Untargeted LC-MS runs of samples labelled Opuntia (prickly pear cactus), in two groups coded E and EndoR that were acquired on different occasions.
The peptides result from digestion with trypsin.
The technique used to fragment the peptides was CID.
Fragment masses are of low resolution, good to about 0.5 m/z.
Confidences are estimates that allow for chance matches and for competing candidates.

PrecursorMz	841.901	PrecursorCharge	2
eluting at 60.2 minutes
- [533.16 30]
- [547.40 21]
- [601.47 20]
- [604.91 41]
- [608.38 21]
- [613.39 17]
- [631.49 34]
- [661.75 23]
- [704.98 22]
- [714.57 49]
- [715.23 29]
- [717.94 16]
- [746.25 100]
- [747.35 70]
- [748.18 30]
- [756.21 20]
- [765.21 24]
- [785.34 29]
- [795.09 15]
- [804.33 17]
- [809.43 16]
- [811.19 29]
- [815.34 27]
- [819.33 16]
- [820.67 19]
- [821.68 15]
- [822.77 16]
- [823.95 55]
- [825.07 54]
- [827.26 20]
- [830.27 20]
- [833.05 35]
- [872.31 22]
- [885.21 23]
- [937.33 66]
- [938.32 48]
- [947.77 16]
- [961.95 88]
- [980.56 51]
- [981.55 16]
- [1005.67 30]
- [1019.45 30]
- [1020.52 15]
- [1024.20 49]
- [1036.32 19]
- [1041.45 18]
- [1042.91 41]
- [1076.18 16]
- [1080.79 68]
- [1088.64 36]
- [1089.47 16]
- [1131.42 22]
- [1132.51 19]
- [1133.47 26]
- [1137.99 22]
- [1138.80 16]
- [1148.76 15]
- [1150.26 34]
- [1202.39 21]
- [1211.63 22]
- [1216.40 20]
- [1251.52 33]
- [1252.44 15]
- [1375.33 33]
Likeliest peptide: [Acetyl]-M[Oxidation]EITNVNEYEAIAK (prob. 0.90)
Modifications: acetylation on the N-terminus and oxidation on M1
Monoisotopic mass: 1681.7869 Da
Explained intensity: 22%
Backbone bonds with an ion: 4 of 13
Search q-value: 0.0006
Precursor neutral mass: 1681.787 Da
Order not shown by the fragments: M1-I3, N7-K14
Peak identities: 533.16 [b4]; 746.25 [b6]; 833.05 [precursor-H2O++]; 937.33 [y8]; 938.32 [y8 iso1]; 1019.45 [y9-NH3]; 1020.52 [y9-NH3 iso1]; 1036.32 [y9]; 1133.47 [y10-NH3]; 1251.52 [y11]; 1252.44 [y11 iso1]